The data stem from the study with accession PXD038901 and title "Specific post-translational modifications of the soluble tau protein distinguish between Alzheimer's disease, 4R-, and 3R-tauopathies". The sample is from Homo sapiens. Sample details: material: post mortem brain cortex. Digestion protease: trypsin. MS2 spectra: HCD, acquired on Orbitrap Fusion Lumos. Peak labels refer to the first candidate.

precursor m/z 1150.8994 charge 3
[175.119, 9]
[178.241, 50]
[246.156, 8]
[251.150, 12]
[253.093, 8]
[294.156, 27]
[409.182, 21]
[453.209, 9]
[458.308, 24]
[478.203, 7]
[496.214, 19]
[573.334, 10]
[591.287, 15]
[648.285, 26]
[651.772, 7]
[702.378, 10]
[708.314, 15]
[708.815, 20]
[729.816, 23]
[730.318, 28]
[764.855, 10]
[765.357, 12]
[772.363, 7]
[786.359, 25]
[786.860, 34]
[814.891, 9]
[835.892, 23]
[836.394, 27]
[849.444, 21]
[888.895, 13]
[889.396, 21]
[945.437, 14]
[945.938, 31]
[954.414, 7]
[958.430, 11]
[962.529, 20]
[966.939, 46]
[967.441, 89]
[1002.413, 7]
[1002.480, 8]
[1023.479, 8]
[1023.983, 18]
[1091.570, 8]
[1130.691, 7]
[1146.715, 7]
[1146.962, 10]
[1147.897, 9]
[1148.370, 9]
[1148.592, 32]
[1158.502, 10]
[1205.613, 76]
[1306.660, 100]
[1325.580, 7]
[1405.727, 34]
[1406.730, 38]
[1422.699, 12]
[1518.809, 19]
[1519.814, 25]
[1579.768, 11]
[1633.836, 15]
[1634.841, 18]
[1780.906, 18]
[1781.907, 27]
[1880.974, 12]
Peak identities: 175.119: y1 +R, 246.156: y2 +A, 458.308: y4 +IV, 573.334: y5 +D, 702.378: y6 +E, 849.444: y7 +F, 962.529: y8 +L, 1091.570: y9 +E, 1148.592: y10 +G, 1205.613: y11 +G, 1306.660: y12 +T, 1405.727: y13 +V, 1518.809: y14 +L, 1633.836: y15 +D, 1780.906: y16 +F, 294.156: b2 +(+43.01)-LH, 409.182: b3 +D, 496.214: b4 +S, 954.414: b8, 1158.502: b10 +GF, 648.285: b11 2+ +H, 729.816: b12 2+ +Y, 786.359: b13 2+ +L, 835.892: b14 2+ +V, 966.939: b16 2+ +FD, 1023.479: b17 2+ +L, 478.203: b4-H2O, 591.287: b5-H2O, 253.093: int(HD), 453.209: int(HDSI), 730.318: b12 2+ M+1, 786.860: b13 2+ M+1, 836.394: b14 2+ M+1, 967.441: b16 2+ M+1, 1023.983: b17 2+ M+1, 1406.730: y13 M+1, 1519.814: y14 M+1, 1634.841: y15 M+1, 1781.907: y16 M+1
Assignment: (+43.01)-LHDSISEEGFHYLVFDLVTGGELFEDIVAR [fairly high]
Modified residues: carbamylation on the N-terminus
Formula: C157H232N38O50
Calculated monoisotopic mass: 3449.6780 Da
Intensity explained: 75%
Bonds covered: 23 of 29
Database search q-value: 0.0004
Measured neutral mass: 3449.676 Da
Order not fixed by the main ion series: L1-H2, I5-E8, G9-F10, I27-V28